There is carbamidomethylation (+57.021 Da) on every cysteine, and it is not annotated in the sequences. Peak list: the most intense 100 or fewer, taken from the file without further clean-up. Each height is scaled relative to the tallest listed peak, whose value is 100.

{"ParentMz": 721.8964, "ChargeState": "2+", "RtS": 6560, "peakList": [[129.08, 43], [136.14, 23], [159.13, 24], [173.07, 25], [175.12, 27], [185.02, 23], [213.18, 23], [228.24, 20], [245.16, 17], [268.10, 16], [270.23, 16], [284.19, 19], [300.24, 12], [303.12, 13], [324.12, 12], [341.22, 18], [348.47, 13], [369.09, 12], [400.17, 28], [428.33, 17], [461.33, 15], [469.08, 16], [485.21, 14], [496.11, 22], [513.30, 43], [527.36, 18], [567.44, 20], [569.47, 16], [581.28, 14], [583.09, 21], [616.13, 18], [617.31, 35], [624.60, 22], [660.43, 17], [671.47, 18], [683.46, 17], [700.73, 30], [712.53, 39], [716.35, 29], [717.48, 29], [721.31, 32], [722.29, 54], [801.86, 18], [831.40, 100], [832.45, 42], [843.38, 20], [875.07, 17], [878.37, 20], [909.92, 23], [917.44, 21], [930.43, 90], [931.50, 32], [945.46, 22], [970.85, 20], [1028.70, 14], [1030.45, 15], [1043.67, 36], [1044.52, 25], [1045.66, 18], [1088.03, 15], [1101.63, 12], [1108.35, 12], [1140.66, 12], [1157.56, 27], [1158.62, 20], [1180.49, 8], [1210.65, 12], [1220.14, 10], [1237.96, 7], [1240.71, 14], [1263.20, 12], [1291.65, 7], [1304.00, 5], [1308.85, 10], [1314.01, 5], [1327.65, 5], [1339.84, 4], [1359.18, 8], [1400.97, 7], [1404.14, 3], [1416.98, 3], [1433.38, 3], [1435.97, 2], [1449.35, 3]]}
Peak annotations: 173.07 (b(2)+) | 175.12 (y(1)+) | 268.10 (b(3)-H2O+) | 270.23 (y(2)-H2O+) | 400.17 (b(4)+) | 485.21 (a(5)+) | 496.11 (b(5)-NH3+) | 513.30 (b(5)+) | 617.31 (y(5)+) | 712.53 (prec-H2O++) | 716.35 (y(6)+) | 831.40 (y(7)+) | 832.45 (y(7)+ isotope) | 930.43 (y(8)+) | 931.50 (y(8)+ isotope) | 1043.67 (y(9)+) | 1044.52 (y(9)+ isotope) | 1157.56 (y(10)+) | 1158.62 (y(10)+ isotope) | 1327.65 (y(12)+)
Candidate: DGLNLVDVSELLR
Estimated confidence: 99%
Molecular formula: C62H107N17O22 | Mass error: +0.4 ppm | Matched intensity: 40% | Protein match: Centrobin (Cntrob, Q8CB62) | Position in protein: 786-798 | Taxon: Mus musculus | Measured neutral mass: 1441.778 Da | Order not fixed by the main ion series: S9-L12

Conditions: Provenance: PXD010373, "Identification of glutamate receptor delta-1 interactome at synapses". Source species: Mus musculus. The protease used was trypsin. Spectra were acquired by HCD fragmentation; the instrument was Orbitrap Fusion Lumos. Fragment tolerance: 0.5 m/z.